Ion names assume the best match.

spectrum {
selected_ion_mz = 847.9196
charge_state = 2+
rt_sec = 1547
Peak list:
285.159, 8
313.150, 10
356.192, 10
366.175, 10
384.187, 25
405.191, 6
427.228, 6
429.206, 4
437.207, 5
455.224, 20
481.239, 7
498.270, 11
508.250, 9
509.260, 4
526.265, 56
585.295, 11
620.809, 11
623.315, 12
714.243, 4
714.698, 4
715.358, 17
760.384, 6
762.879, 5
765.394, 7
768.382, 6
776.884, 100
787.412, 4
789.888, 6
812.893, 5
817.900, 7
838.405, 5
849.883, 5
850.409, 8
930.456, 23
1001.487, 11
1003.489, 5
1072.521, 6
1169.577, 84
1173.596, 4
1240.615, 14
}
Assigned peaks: 313.150 (int. APGS); 356.192 (a5); 366.175 (b5-H2O); 384.187 (b5); 405.191 (y3); 427.228 (a6); 437.207 (b6-H2O); 455.224 (b6); 481.239 (int. PGSAAP); 498.270 (a7); 508.250 (b7-H2O); 526.265 (b7); 585.295 (y13(2+)); 620.809 (y14(2+)); 623.315 (b8); 715.358 (y7); 765.394 (b10); 768.382 (y8-H2O); 776.884 (y18(2+)); 930.456 (y10); 1001.487 (y11); 1072.521 (y12); 1169.577 (y13); 1240.615 (y14)
Proposed peptide: AAPGSAAPAAGSAPAAAEEK
Conf.: highly likely, 90%
Modifications: none; Molecular formula: C71H115N21O27; Share of listed intensity explained: 85%; Cleavages seen: 9 of 19; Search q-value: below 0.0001; Source protein: Large ribosomal subunit protein P2 (RPLP2, P05387); Taxon: Homo sapiens; Measured neutral mass: 1693.825 Da; Specificity: one end was not made by the enzyme; Residues the ladder does not order: P3-S5, G11-A13, P14-A17, E18-K20

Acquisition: Source organism: Homo sapiens. Sample conditions: material: cerebral cortex; clinical group: Alzheimer disease; extract: sarkosyl-insoluble fraction. Digestion was done with trypsin. Instrument | timsTOF Pro.